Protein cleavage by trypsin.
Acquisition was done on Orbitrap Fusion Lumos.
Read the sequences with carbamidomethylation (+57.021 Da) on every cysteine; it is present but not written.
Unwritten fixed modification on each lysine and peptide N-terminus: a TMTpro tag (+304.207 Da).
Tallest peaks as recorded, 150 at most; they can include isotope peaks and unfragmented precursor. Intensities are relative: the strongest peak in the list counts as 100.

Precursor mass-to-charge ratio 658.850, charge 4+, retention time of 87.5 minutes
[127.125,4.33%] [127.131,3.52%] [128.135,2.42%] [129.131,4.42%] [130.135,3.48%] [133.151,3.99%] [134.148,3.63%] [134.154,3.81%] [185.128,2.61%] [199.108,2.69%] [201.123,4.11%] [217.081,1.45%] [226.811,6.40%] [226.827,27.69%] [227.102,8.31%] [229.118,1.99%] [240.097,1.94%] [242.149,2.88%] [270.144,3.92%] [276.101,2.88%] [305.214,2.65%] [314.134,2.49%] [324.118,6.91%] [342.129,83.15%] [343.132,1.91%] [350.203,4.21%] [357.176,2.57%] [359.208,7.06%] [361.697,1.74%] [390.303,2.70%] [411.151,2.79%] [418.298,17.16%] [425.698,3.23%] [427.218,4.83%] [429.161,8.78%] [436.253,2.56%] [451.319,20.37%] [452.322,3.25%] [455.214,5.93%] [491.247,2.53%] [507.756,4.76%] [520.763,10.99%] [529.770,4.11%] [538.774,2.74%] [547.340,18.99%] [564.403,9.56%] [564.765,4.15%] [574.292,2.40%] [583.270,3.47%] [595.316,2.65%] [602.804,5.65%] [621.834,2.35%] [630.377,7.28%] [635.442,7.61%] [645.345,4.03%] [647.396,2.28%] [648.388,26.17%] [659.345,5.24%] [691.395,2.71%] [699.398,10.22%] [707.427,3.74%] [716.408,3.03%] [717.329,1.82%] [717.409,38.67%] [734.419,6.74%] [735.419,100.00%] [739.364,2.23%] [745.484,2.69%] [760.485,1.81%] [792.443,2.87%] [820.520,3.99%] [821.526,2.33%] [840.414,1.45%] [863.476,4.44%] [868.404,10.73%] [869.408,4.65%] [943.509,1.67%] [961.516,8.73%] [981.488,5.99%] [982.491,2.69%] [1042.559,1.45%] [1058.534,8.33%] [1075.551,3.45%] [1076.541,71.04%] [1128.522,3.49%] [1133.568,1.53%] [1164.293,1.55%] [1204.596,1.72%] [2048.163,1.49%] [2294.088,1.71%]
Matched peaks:
127.125 → reporter
127.131 → reporter
128.135 → reporter
129.131 → reporter
130.135 → reporter
133.151 → reporter
134.148 → reporter
134.154 → reporter
305.214 → cleaved tag
436.253 → b1
451.319 → y1
452.322 → y1 isotope
564.403 → y2
635.442 → y3
739.364 → b4
745.484 → y4-H2O
820.520 → y5
821.526 → y5 isotope
868.404 → b5
869.408 → b5 isotope
981.488 → b6
982.491 → b6 isotope
1128.522 → b7
Suggested sequence: MTDSELM(+15.99)QLSEQVGQALK - highly likely, 90%
Share of listed intensity explained: 16% | Bonds covered: 9 of 17 | Order not fixed by the main ion series: T2-S4, Q8-V13, G14-Q15